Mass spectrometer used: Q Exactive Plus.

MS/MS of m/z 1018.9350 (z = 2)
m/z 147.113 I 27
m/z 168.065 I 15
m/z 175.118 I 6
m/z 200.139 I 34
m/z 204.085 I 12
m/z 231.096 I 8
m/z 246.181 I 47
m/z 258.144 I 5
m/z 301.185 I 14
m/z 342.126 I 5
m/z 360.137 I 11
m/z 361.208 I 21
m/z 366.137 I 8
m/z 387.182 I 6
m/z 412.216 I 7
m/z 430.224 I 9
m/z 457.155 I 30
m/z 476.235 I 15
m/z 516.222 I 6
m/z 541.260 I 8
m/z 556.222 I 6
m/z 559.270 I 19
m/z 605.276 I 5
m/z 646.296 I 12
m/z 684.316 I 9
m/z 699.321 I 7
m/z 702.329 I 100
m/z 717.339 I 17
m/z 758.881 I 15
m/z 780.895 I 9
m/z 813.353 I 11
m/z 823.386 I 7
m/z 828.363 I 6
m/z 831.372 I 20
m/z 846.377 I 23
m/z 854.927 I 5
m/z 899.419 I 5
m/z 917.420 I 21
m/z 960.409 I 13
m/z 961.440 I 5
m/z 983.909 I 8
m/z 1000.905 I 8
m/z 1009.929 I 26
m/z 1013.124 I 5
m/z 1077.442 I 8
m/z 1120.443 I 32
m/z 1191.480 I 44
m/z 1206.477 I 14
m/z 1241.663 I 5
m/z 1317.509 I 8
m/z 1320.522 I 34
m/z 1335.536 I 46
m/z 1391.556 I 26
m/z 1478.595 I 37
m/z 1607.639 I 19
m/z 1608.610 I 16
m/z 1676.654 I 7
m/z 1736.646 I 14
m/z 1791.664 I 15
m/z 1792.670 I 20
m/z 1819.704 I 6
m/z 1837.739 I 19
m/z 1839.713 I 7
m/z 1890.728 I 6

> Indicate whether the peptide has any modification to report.
Yes (carbamidomethylation on C10).

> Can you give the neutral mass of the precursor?
Taking the proton mass 1.00728 off the m/z and then multiplying by 2 gives 2035.855 Da.

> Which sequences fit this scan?
#1 AKTEESAEAC[Carbamidomethyl]EEPEDDVK 99%

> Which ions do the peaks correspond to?
y1+ = 147.113 | b2+ = 200.139 | int. TE = 231.096 | y2+ = 246.181 | b3+ = 301.185 | int. PED = 342.126 | int. TEE = 360.137 | y3+ = 361.208 | b4-H2O+ = 412.216 | b4+ = 430.224 | int. PEDD = 457.155 | y4+ = 476.235 | b5-H2O+ = 541.260 | int. PEDDV = 556.222 | b5+ = 559.270 | y5+ = 605.276 | b6+ = 646.296 | y6-H2O+ = 684.316 | b7-H2O+ = 699.321 | y6+ = 702.329 | b7+ = 717.339 | y7-H2O+ = 813.353 | b8-H2O+ = 828.363 | y7+ = 831.372 | b8+ = 846.377 | b9-H2O+ = 899.419 | b9+ = 917.420 | y8+ = 960.409 | precursor-H2O++ = 1009.929 | b10+ = 1077.442 | y9+ = 1120.443 | y10+ = 1191.480 | b11+ = 1206.477 | b12-H2O+ = 1317.509 | y11+ = 1320.522 | b12+ = 1335.536 | y12+ = 1391.556 | y13+ = 1478.595 | y14+ = 1607.639 | b15+ = 1676.654 | b16+ = 1791.664 | b16+ isotope = 1792.670 | y16-H2O+ = 1819.704 | y16+ = 1837.739 | b17+ = 1890.728

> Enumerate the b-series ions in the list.
b2, b3, b4, b5, b6, b7, b8, b9, b10, b11, b12, b15, b16 and b17.